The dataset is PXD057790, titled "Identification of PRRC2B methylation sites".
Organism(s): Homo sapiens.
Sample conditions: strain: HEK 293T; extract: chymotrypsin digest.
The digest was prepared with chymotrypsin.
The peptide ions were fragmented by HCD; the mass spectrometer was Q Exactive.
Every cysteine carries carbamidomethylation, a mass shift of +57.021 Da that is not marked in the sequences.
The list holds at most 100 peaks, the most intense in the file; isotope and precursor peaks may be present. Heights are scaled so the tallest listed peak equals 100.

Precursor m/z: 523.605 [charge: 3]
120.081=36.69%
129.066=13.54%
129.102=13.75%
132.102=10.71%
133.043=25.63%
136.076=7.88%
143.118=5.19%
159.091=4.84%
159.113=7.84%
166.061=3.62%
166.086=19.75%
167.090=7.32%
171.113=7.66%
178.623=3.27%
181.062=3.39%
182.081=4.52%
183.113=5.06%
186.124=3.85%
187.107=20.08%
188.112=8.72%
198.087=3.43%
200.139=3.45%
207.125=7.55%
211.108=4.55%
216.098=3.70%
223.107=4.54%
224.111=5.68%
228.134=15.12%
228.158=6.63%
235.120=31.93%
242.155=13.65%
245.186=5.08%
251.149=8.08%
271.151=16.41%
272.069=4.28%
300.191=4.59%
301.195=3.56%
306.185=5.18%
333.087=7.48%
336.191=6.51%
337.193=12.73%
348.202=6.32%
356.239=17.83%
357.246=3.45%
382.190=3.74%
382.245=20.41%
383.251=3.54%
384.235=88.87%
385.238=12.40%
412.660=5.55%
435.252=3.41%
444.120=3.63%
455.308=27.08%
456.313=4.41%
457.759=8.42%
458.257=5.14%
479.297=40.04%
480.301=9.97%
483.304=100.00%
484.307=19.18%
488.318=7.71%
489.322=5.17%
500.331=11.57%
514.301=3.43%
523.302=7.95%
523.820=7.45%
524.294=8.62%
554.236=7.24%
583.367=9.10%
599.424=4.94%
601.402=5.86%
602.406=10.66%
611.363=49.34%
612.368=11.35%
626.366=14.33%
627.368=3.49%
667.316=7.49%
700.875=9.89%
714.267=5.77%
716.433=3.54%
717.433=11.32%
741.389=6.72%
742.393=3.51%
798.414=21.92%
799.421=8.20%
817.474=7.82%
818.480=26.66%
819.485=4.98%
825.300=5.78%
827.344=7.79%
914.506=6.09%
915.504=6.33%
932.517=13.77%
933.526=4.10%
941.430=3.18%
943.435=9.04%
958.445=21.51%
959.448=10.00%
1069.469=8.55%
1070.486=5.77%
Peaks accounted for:
  132.102 y1
  245.186 y2
  382.245 y3
  479.297 y4
  626.366 y5
  741.389 y6
  798.414 y7
  958.445 y8
  271.151 b2
  384.235 b3
  483.304 b4
  242.155 b4^2
  611.363 b5
  306.185 b5^2
  943.435 b8
  1069.469 y9-NH3
  356.239 a3
  455.308 a4
  583.367 a5
  200.139 int NL-CO
  207.125 int PH-CO
  228.134 int NL
  235.120 int PH
  251.149 int HL
  333.087 int CGD
  348.202 int PHL
  382.190 int FPH
  120.081 imm(F)
  133.043 imm(C(cam))
  357.246 a3 M+1
  383.251 y3 M+1
  385.238 b3 M+1
  456.313 a4 M+1
  480.301 y4 M+1
  484.307 b4 M+1
  612.368 b5 M+1
  627.368 y5 M+1
  742.393 y6 M+1
  799.421 y7 M+1
  959.448 y8 M+1
Call: RNLVQCGDFPHLL (prob. 99%)
PTMs: only the fixed ones | Monoisotopic mass: 1567.7929 Da | Share of listed intensity explained: 62% | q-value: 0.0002 | Organism: Homo sapiens | Neutral mass: 1567.793 Da | Order not shown by the fragments: R1-N2